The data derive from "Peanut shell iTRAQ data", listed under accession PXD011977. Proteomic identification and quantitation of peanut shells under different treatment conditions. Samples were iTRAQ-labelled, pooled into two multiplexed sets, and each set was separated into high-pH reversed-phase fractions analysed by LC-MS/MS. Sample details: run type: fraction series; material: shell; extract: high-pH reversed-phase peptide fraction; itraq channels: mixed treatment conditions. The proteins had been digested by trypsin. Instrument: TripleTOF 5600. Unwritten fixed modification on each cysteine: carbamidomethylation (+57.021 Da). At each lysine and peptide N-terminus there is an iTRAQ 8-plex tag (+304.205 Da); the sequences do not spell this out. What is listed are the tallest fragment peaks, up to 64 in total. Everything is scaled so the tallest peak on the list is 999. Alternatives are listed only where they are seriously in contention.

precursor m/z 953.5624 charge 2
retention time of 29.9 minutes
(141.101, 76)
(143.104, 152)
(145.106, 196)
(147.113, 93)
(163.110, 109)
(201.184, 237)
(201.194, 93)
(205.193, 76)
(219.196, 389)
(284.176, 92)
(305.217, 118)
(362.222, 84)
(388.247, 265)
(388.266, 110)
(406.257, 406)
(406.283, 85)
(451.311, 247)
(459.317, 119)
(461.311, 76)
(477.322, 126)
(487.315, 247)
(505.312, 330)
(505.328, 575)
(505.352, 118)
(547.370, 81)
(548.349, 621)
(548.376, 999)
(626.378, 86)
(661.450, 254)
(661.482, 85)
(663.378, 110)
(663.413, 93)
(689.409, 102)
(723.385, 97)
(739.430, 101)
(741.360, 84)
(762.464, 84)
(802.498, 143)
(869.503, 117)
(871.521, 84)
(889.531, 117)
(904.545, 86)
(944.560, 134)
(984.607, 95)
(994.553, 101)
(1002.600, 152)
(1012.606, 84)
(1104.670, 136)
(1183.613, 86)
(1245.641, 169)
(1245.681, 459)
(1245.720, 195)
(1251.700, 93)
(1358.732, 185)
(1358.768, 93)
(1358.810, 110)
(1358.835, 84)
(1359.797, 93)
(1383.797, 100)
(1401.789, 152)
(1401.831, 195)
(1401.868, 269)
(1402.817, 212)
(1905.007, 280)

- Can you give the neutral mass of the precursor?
  Evaluating 2 × (m/z − 1.00728) gives 1905.110 Da.

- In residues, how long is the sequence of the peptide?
  Peptide length = 12 residues.

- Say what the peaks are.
  451.311 y1, 548.376 y2, 661.450 y3, 904.545 y5, 1104.670 y7, 1401.831 y10, 406.257 b1, 505.328 b2, 689.409 b4, 802.498 b5, 889.531 b6, 1002.600 b7, 1245.681 b9, 1358.768 b10, 1383.797 y10-H2O, 487.315 b2-H2O, 871.521 b6-H2O, 984.607 b7-H2O, 944.560 parent-H2O^2

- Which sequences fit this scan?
  * TVPSLSLQDIPK (99%)

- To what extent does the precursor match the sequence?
  By calculation the m/z is 953.5771, which means an error of -15.4 ppm.

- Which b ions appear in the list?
  b1, b2, b4, b5, b6, b7, b9 and b10.